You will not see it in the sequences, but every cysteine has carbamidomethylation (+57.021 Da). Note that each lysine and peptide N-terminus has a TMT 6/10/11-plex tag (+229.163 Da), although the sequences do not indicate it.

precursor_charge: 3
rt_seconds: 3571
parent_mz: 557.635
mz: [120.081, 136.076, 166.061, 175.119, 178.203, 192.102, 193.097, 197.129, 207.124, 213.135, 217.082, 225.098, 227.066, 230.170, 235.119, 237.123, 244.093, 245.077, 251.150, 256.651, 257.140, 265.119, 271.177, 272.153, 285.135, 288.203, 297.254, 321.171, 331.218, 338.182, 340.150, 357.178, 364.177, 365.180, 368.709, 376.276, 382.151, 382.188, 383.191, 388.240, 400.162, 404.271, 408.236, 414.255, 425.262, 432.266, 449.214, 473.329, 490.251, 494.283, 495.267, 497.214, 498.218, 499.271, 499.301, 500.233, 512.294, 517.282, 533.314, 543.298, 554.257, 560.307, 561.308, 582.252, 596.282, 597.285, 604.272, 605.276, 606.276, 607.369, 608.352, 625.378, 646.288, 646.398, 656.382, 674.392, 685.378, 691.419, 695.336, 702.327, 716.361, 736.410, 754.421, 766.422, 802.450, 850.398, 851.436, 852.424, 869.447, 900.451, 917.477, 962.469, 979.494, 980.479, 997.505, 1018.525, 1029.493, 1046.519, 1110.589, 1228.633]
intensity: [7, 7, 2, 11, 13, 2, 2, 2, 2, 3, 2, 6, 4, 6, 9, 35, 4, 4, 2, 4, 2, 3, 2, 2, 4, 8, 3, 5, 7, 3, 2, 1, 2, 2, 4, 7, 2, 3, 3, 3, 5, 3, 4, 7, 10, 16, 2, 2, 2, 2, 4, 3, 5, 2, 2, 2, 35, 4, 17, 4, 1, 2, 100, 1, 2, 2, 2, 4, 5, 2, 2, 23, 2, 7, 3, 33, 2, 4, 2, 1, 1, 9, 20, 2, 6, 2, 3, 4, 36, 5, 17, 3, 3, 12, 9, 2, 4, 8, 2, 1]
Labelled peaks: 175.119 -> y1 +R, 288.203 -> y2 +L, 425.262 -> y3 +H, 213.135 -> y3++, 512.294 -> y4 +S, 256.651 -> y4++, 625.378 -> y5 +L, 754.421 -> y6 +E, 869.447 -> y7 +D, 997.505 -> y8 +Q, 1110.589 -> y9 +L, 331.218 -> b1 +T, 432.266 -> b2 +T, 561.308 -> b3 +E, 674.392 -> b4 +L, 802.450 -> b5 +Q, 917.477 -> b6 +D, 1046.519 -> b7 +E, 271.177 -> y2-NH3, 408.236 -> y3-NH3, 494.283 -> y4-H2O, 495.267 -> y4-NH3, 607.369 -> y5-H2O, 608.352 -> y5-NH3, 736.410 -> y6-H2O, 368.709 -> y6-H2O++, 851.436 -> y7-H2O, 852.424 -> y7-NH3, 979.494 -> y8-H2O, 980.479 -> y8-NH3, 490.251 -> y8-H2O++, 414.255 -> b2-H2O, 543.298 -> b3-H2O, 656.382 -> b4-H2O, 900.451 -> b6-NH3, 1029.493 -> b7-NH3, 1228.633 -> b9-H2O, 404.271 -> a2, 533.314 -> a3, 646.398 -> a4, 1018.525 -> a7, 217.082 -> internal-DE-CO, 225.098 -> internal-SH, 227.066 -> internal-DE-H2O, 244.093 -> internal-QD, 245.077 -> internal-DE, 251.150 -> internal-HL, 338.182 -> internal-LSH, 357.178 -> internal-LQD, 230.170 -> whole tag
Candidate: TTELQDELSHLR
Estimated confidence: 99%
Other contenders: nothing close
Chemical formula: C68[13C]4H120N19[15N]O25
Calculated mass: 1669.8838 Da
Share of listed intensity explained: 72%
Bond coverage: 11 of 11
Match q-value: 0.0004
Order not fixed by the main ion series: none

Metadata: The sample comes from Mus musculus. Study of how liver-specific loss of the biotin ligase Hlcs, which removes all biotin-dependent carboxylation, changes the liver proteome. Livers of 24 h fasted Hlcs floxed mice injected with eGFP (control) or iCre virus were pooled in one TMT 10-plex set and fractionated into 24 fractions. Enzyme: trypsin. Acquisition: HCD on Orbitrap Fusion Lumos.